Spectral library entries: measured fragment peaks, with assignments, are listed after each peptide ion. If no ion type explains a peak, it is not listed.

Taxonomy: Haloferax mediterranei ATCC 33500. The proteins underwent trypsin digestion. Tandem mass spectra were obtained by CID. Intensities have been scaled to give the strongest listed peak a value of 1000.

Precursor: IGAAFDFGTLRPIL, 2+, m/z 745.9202
70.065 418 P immonium
86.095 289 L/I immonium
342.236 1000 y3
498.334 232 y4
575.299 260 b11++
611.421 197 y5
680.367 165 b13++
722.352 190 b7
769.491 269 y7
1031.589 381 y9
1149.612 171 b11
1178.640 351 y10
Probability correct: 0.99